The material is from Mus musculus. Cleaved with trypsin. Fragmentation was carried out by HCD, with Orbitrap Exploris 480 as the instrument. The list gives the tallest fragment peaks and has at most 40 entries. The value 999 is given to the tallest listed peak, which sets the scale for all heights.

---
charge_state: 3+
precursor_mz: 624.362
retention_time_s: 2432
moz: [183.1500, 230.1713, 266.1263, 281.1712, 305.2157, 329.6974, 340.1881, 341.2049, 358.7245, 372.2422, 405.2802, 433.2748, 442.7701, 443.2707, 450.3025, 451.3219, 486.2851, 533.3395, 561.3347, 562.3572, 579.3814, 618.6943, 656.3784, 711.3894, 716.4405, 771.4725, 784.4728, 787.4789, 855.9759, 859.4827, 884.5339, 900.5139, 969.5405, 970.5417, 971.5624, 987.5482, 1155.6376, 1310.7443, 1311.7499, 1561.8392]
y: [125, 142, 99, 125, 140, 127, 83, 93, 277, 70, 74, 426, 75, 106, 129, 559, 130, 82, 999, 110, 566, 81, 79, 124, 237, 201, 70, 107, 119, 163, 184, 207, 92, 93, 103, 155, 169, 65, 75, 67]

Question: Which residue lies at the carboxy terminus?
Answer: Lysine, K.

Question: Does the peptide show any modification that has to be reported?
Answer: Yes, it bears a TMTpro tag on the N-terminus and a TMTpro tag on K11.

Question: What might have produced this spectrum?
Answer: [TMTpro]-QQPLESPAHQK[TMTpro]
Confidence: very strong

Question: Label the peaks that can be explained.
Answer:
b2: 561.3347
y2: 579.3814
y1: 451.3219
b1: 433.2748
y3(2+): 358.7245
y3: 716.4405
b5: 900.5139
b4: 771.4725
y5: 884.5339
b8: 1155.6376
b6: 987.5482
whole tag: 305.2157
y6(2+): 486.2851
y10-NH3(2+): 711.3894
y2-NH3: 562.3572
y4: 787.4789
y6: 971.5624
int(HQ): 266.1263
b6-H2O isotope: 970.5417
b6-H2O: 969.5405
int(PLE): 340.1881
a2: 533.3395
y9 isotope: 1311.7499
y5(2+): 442.7701
a1: 405.2802
y9: 1310.7443

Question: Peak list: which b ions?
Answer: b1, b2, b4, b5, b6 and b8.

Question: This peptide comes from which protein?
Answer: Calmodulin-regulated spectrin-associated protein 1 (Camsap1, A2AHC3), residues 211 to 221.

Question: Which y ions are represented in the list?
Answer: y1, y2, y3, y4, y5, y6 and y9.